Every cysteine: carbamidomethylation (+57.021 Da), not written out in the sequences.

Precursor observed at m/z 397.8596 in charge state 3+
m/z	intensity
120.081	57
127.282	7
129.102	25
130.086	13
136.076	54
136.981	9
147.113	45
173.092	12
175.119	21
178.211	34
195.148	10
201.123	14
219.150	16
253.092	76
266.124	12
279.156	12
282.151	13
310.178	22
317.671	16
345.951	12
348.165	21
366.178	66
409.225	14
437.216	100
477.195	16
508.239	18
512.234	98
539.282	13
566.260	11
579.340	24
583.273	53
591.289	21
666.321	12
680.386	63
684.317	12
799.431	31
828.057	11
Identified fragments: y1 +K 147.113, y2 +Y 310.178, y4 +N[Deamidated]S 512.234, y5 +A 583.273, y6 +T 684.317, b2 +HD 253.092, b3 +I 366.178, b4 +A 437.216, y1-18 129.102, y1-17 130.086, y6-18 666.321, b3-18 348.165, b6-18 591.289, AT internal 173.092, Y immonium 136.076
Putative IDs: {"HDIAATAN[Deamidated]SYK": "95%"}
Modifications: deamidation on N8
Calculated mass: 1190.5568 Da
Mass error: +0.2 ppm
Explained intensity: 59%
Bonds covered: 8 of 10
Organism: Trichoplusia ni
Precursor neutral mass: 1190.557 Da

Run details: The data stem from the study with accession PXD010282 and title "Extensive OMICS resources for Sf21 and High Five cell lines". Species in the dataset: Spodoptera frugiperda and Trichoplusia ni. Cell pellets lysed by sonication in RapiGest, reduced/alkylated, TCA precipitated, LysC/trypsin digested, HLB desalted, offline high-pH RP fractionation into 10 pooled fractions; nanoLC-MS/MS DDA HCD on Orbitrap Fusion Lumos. Recorded for this sample: strain: High Five; material: cells; extract: tryptic peptides, high pH reversed-phase prefractionated; method: MaxQuant Andromeda peak list, HCD FTMS. Digestion enzyme: trypsin. Note that fragments of known charge are reported as if singly charged.